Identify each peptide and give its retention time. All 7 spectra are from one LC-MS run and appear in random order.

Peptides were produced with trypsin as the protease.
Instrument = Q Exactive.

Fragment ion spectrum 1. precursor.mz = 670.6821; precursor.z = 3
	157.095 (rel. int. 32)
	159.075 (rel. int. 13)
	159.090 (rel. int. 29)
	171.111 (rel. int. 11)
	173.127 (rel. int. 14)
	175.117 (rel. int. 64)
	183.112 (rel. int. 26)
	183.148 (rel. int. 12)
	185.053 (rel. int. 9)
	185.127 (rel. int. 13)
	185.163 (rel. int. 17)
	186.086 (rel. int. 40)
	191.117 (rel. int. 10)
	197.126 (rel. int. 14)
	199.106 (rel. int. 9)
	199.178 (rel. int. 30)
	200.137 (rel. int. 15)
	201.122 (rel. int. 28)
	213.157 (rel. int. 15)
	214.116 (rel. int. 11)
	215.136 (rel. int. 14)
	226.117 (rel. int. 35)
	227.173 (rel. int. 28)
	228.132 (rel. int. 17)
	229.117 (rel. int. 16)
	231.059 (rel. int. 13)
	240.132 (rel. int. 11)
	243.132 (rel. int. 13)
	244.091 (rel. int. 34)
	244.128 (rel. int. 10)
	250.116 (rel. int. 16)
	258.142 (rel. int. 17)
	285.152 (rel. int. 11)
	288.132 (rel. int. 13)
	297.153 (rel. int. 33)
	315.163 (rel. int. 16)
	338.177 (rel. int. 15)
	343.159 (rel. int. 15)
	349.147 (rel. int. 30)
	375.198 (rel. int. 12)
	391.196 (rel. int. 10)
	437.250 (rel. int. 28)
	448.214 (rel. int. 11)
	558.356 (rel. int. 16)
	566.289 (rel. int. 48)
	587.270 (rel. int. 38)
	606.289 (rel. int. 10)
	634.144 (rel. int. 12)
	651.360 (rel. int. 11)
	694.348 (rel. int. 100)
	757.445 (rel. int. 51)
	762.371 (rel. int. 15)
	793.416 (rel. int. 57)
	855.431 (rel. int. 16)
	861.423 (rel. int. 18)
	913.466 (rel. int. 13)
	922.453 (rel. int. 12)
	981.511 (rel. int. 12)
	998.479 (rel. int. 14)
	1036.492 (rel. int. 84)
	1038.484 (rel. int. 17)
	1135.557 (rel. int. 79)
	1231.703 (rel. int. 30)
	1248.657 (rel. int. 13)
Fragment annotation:
175.117: y1
338.177: y2
437.250: y3
566.289: y4
694.348: y5
793.416: y6
922.453: y7
1036.492: y8
1135.557: y9
1248.657: y10
157.095: b2
244.128: b3
315.163: b4
762.371: b8
226.117: b3-H2O
297.153: b4-H2O
159.075: internal-SA
171.111: internal-AV
185.163: internal-IV-CO
186.086: internal-AN
200.137: internal-VQ-CO
201.122: internal-EV-CO
213.157: internal-IV
214.116: internal-VN
228.132: internal-VQ
229.117: internal-EV
240.132: internal-VSA-H2O
244.091: internal-NE
258.142: internal-VSA
285.152: internal-VAN
343.159: internal-VNE
349.147: internal-ANY
391.196: internal-NYI
448.214: internal-VANY
Call: GVSAVANYIVNEVQEVYR (prob. 0.99)
RT: 144.4 min

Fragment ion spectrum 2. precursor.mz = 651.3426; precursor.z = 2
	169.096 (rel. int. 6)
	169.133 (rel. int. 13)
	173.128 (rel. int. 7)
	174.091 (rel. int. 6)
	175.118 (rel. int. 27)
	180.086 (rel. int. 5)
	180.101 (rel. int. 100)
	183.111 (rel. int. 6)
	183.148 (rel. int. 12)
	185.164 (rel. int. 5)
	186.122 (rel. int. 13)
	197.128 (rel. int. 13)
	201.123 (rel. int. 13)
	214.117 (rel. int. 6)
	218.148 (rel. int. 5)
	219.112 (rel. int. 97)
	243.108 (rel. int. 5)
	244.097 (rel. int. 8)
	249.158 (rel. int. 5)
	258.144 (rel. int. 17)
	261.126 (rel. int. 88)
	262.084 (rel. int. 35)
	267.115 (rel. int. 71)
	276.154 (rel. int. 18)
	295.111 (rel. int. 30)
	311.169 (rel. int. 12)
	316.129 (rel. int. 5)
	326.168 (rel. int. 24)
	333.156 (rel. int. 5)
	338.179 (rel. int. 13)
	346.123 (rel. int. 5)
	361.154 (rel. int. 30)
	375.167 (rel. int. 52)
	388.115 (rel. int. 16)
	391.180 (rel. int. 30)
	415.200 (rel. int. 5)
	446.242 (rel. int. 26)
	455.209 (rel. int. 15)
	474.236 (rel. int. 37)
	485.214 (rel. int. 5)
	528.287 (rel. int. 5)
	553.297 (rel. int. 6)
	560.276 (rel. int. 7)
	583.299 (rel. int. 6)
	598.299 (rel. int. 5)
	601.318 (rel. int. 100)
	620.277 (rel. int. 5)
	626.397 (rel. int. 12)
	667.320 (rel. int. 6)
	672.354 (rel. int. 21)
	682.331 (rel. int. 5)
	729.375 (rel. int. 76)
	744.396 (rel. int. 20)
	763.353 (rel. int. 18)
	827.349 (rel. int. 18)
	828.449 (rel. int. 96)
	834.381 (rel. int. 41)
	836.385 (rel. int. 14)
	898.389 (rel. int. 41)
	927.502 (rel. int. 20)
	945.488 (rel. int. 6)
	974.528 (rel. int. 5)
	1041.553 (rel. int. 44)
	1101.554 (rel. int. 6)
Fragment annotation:
276.154: y2
391.180: y3
601.318: y5
672.354: y6
729.375: y7
828.449: y8
927.502: y9
1041.553: y10
261.126: b2
375.167: b3
474.236: b4
258.144: y2-H2O
197.128: b2-CH4SO
311.169: b3-CH4SO
446.242: a4
169.096: internal-AP
186.122: internal-NV-CO
214.117: internal-NV
262.084: internal-M[Oxidation]N
326.168: internal-PID
361.154: internal-M[Oxidation]NV
455.209: internal-PIDE
Call: IM[Oxidation]NVVGAPIDEK (prob. 0.99)
RT: 60.6 min

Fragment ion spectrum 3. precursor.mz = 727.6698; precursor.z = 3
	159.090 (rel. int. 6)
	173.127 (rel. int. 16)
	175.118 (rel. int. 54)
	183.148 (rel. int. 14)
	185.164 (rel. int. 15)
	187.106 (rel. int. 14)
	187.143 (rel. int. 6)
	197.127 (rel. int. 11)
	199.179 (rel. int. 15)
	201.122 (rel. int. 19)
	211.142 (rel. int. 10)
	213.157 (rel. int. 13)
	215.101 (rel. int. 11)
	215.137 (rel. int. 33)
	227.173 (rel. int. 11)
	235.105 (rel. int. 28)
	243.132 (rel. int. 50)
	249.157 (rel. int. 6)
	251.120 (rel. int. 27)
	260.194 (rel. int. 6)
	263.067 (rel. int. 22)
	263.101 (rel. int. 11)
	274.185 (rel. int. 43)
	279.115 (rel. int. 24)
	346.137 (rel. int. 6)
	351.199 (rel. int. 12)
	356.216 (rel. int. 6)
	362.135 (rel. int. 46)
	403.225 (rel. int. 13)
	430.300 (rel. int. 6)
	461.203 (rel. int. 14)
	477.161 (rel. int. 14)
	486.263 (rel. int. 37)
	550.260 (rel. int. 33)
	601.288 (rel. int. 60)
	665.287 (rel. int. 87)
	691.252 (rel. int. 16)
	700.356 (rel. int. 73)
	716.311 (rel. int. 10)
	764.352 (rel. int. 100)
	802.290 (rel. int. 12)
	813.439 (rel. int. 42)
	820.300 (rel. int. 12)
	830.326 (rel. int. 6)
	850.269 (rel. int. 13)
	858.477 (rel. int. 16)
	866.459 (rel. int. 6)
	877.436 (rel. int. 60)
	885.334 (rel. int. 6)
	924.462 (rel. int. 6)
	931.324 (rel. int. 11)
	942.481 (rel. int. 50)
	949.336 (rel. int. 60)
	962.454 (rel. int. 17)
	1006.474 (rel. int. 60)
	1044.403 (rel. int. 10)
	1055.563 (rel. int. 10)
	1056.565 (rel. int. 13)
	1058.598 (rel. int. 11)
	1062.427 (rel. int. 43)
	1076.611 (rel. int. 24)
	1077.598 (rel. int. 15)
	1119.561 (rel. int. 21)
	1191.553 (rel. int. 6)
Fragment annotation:
175.118: y1
274.185: y2
403.225: y3
550.260: y4
665.287: y5
764.352: y6
877.436: y7
1006.474: y8
1119.561: y9
215.101: b2
362.135: b3
461.203: b4
691.252: b6
820.300: b7
949.336: b8
1062.427: b9
486.263: y4-CH4SO
601.288: y5-CH4SO
700.356: y6-CH4SO
813.439: y7-CH4SO
942.481: y8-CH4SO
1055.563: y9-CH4SO
802.290: b7-H2O
885.334: b8-CH4SO
931.324: b8-H2O
1044.403: b9-H2O
187.106: a2
185.164: internal-LV-CO
199.179: internal-LL-CO
213.157: internal-LV
215.137: internal-EL-CO
227.173: internal-LL
243.132: internal-EL
263.067: internal-DM[Oxidation]
356.216: internal-ELL
477.161: internal-DM[Oxidation]VD
1056.565: y9-CH4SO isotope
Call: VDM[Oxidation]VDDEELLELVDM[Oxidation]EVR (prob. 0.99)
RT: 142.5 min

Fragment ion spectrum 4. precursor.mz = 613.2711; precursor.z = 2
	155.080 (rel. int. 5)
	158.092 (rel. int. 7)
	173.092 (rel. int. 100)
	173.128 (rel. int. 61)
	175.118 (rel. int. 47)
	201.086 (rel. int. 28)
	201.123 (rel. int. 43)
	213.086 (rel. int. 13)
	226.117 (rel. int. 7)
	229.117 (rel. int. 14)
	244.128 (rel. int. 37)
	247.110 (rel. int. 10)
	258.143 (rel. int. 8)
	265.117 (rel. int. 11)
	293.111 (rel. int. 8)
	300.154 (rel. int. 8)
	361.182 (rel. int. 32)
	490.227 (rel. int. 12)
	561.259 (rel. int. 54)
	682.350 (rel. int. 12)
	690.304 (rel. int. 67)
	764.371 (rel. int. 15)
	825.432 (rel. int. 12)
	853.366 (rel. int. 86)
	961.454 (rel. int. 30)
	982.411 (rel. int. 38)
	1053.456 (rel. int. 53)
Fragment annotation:
175.118: y1
361.182: y3
490.227: y4
561.259: y5
690.304: y6
853.366: y7
982.411: y8
173.092: b2
244.128: b3
158.092: y1-NH3
155.080: b2-H2O
226.117: b3-H2O
201.086: internal-AE
265.117: internal-EY-CO
293.111: internal-EY
Call: TAAEYEAEADR (prob. 0.99)
RT: 33.8 min

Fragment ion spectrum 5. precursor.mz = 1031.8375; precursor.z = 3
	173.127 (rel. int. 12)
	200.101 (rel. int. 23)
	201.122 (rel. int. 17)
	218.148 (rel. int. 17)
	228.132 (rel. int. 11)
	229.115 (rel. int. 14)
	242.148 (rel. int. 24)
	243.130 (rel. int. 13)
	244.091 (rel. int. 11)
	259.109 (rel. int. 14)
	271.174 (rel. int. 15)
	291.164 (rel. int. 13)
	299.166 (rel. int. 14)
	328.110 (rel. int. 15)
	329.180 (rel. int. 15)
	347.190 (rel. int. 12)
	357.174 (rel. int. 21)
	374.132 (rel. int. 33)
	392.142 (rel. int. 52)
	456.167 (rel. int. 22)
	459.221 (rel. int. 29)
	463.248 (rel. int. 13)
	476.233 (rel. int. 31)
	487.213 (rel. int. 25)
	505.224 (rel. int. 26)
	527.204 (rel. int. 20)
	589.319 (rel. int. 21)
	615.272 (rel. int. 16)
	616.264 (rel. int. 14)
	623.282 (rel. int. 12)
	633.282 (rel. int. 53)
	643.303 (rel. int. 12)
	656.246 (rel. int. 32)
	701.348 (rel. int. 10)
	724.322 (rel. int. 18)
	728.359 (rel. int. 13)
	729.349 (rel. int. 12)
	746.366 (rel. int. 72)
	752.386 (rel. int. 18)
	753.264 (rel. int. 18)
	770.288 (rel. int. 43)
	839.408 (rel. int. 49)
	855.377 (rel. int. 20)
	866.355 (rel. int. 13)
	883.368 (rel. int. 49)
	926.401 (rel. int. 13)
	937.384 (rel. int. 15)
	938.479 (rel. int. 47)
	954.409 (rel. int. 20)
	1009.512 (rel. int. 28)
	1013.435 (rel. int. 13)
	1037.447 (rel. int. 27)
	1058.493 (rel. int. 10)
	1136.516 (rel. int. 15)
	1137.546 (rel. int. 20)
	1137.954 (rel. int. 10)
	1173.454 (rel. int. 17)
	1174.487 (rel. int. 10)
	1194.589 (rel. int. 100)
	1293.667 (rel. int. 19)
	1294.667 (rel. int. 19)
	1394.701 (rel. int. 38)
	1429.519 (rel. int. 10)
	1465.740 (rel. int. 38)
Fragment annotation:
218.148: y2
347.190: y3
476.233: y4
589.319: y5
839.408: y7
938.479: y8
1009.512: y9
1194.589: y11
1293.667: y12
1394.701: y13
1465.740: y14
392.142: b3
505.224: b4
633.282: b5
746.366: b6
201.122: y2-NH3
329.180: y3-H2O
259.109: b2-H2O
374.132: b3-H2O
487.213: b4-H2O
615.272: b5-H2O
728.359: b6-H2O
200.101: internal-QA
228.132: internal-NI
229.115: internal-DI
242.148: internal-IQ
243.130: internal-IE
244.091: internal-DQ
328.110: internal-PDD
357.174: internal-DIQ
456.167: internal-PDDQ
463.248: internal-VSYI
527.204: internal-PDDQA
656.246: internal-PDDQAE
1294.667: y12 isotope
Call: EFDIQIPDDQAENIATVGQAVSYIEEAK (prob. 0.99)
RT: 143.9 min

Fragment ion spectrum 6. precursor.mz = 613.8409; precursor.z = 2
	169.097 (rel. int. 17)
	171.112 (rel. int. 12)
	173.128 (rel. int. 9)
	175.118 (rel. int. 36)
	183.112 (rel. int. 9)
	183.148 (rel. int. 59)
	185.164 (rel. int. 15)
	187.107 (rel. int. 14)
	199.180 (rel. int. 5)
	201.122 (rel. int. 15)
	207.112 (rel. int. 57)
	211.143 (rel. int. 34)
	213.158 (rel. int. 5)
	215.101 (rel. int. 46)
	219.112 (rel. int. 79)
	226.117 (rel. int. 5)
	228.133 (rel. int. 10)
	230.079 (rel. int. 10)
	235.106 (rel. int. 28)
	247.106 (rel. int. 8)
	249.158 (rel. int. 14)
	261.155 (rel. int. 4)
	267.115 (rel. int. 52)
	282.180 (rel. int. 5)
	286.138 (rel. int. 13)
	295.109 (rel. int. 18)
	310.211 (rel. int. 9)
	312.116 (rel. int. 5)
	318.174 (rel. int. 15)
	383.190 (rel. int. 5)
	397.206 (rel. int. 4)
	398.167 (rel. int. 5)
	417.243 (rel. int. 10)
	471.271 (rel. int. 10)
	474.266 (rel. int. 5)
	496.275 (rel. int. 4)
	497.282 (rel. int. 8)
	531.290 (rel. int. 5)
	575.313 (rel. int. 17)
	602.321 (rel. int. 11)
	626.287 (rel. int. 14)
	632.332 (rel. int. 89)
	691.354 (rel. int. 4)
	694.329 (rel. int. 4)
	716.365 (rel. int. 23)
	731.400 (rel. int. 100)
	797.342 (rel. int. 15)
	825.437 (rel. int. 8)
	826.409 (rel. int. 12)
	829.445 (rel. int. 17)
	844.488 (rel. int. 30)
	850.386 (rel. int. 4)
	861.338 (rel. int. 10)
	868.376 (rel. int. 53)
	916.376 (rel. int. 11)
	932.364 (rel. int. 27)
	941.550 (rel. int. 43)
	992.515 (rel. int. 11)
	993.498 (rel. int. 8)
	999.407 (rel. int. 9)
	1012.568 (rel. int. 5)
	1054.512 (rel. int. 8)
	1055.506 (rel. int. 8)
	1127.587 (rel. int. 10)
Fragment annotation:
175.118: y1
417.243: y3
474.266: y4
575.313: y5
632.332: y6
731.400: y7
844.488: y8
471.271: y9^2
1012.568: y10
1127.587: y11
215.101: b2
286.138: b3
383.190: b4
496.275: b5
187.107: a2
282.180: internal-API
310.211: internal-PIV
397.206: internal-DAPI
Call: VDAPIVGTGLER (prob. 0.99)
RT: 74.7 min

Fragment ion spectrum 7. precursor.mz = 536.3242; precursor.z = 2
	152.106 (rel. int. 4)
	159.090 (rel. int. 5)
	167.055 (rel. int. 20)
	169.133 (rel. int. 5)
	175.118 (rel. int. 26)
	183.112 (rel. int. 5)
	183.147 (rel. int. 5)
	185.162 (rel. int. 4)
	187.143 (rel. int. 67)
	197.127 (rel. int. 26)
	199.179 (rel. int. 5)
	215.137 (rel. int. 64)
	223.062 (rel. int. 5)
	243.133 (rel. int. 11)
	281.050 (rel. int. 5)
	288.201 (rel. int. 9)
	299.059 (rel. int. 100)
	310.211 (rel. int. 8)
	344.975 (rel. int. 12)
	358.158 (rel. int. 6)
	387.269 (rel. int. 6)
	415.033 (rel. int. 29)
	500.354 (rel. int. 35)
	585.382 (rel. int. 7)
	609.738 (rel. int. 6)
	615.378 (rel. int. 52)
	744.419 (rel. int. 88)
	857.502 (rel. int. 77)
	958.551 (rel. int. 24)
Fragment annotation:
175.118: y1
288.201: y2
387.269: y3
500.354: y4
615.378: y5
744.419: y6
857.502: y7
958.551: y8
215.137: b2
197.127: b2-H2O
310.211: b3-H2O
187.143: a2
243.133: internal-IE
358.158: internal-IED
Call: LTIEDLVLR (prob. 0.99)
RT: 125.7 min